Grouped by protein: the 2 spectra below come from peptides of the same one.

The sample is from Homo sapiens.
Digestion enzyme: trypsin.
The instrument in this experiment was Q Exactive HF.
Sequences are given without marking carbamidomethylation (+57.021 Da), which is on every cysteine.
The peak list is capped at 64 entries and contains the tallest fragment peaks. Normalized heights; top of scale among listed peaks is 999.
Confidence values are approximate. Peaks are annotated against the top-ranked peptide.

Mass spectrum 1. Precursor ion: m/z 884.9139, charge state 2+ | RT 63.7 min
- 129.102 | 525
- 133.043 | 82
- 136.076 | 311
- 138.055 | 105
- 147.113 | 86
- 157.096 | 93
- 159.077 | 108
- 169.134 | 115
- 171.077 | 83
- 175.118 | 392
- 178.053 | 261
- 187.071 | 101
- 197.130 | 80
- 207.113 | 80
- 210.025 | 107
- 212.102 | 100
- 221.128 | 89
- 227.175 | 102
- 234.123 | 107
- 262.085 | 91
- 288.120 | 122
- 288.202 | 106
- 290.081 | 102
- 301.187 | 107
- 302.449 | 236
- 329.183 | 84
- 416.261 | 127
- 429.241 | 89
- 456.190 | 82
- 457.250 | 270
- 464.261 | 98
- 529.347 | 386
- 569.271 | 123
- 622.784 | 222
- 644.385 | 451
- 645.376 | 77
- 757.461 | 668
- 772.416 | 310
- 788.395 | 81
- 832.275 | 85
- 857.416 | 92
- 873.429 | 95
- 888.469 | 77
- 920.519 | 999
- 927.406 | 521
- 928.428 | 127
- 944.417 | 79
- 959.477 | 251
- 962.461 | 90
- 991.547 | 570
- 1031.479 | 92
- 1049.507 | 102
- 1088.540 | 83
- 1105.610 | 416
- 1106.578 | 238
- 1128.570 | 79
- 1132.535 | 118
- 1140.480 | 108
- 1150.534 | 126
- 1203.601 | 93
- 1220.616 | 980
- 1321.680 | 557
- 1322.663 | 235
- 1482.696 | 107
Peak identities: 133.043 immonium C(cam), 136.076 immonium Y, 159.077 b(2), 175.118 y(1), 187.071 internal GE, 262.085 internal CT, 288.120 b(3), 288.202 y(2), 290.081 internal EC, 416.261 y(3), 529.347 y(4), 644.385 y(5), 757.461 y(6), 832.275 b(8)-NH3, 920.519 y(7), 991.547 y(8), 1105.610 y(9), 1203.601 y(10)-NH3, 1220.616 y(10), 1321.680 y(11)
Top candidate: TGECTDNAYIDIQLR - high

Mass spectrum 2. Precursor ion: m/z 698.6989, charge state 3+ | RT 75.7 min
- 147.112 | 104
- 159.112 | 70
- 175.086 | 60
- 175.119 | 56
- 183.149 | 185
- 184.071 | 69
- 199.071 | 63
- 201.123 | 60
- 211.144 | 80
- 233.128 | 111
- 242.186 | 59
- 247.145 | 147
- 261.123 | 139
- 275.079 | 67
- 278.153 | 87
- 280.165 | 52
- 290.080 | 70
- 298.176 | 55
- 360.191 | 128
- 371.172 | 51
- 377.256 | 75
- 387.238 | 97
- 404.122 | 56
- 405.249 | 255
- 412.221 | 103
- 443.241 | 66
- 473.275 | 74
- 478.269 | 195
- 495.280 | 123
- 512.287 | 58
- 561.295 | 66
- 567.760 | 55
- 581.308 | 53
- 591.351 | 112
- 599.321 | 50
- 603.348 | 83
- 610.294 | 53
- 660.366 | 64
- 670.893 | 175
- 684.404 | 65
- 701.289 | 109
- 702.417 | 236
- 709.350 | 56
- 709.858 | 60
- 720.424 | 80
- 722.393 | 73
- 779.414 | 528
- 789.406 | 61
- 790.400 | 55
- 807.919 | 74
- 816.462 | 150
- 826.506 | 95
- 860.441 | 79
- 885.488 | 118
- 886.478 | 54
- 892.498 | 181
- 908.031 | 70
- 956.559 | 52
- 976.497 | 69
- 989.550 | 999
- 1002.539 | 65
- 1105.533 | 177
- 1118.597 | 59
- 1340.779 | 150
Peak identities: 147.112 y(1), 183.149 internal PL-CO, 201.123 internal TV, 211.144 internal PL, 242.186 b(2), 261.123 y(2)-NH3, 275.079 internal NC, 278.153 y(2), 280.165 internal PTV-H2O, 290.080 internal CQ[Deamidated], 298.176 internal PTV, 377.256 a(3), 387.238 b(3)-H2O, 404.122 internal NCQ[Deamidated], 405.249 b(3), 412.221 internal PTVN, 478.269 y(4), 495.280 y(9)++, 512.287 internal PLGMI, 591.351 y(5), 599.321 internal PLGMIS, 603.348 b(5), 684.404 b(6)-H2O, 701.289 internal PTVNCQ[Deamidated], 702.417 b(6), 722.393 y(6), 779.414 y(7), 816.462 b(7), 892.498 y(8), 976.497 b(8), 989.550 y(9), 1105.533 b(9), 1118.597 y(10)
Top candidate: KIYPTVNCQ[Deamidated]PLGMISLMK - high

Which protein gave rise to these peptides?
Kininogen-1 (KNG1, P01042).

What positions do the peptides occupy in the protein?
TGECTDNAYIDIQLR (226-240), KIYPTVNCQPLGMISLMK (363-380).

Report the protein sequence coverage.
Of the 644 residues in the protein, the peptides cover 33, or 5%.